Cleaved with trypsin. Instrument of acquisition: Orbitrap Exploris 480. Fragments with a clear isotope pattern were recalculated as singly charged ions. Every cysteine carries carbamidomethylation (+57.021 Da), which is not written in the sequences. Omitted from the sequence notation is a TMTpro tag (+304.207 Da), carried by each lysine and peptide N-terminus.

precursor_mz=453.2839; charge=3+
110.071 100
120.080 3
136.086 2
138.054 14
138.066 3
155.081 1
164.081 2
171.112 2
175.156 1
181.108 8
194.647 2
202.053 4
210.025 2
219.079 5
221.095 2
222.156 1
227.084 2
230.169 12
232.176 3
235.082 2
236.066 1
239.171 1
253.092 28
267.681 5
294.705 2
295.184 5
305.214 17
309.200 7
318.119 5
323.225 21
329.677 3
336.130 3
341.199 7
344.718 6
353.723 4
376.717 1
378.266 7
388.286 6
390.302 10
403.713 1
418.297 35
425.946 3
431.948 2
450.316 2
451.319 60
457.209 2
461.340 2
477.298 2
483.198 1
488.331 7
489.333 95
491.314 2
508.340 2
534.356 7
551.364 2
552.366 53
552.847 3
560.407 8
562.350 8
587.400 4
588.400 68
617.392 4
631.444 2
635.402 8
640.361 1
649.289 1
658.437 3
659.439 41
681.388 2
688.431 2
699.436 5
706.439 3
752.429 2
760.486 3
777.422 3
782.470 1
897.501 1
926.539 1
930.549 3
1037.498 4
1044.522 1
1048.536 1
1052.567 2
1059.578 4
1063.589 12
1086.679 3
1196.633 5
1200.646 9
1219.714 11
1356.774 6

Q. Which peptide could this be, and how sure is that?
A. IAVAM[Oxidation]TK, 99%

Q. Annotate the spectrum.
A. 489.333: b(2)+; 588.400: b(3)+; 451.319: y(1)+; 552.366: y(2)+; 659.439: b(4)+; 418.297: b(1)+; 305.214: tag ion; 390.302: a(1)+; 635.402: y(3)-CH4SO+; 560.407: a(3)+; 534.356: y(2)-H2O+; 341.199: y(3)-H2O++; 219.079: internal-AM[Oxidation]; 267.681: y(2)-H2O++; 706.439: y(4)-CH4SO+; 461.340: a(2)+; 431.948: parent-CH4SO+++; 681.388: y(3)-H2O+; 171.112: internal-AV; 631.444: a(4)+; 752.429: y(4)-H2O+; 376.717: y(4)-H2O++

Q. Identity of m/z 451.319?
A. The peak at m/z 451.319 comes from y(1)+, that is, the last residue (K), charge 1+.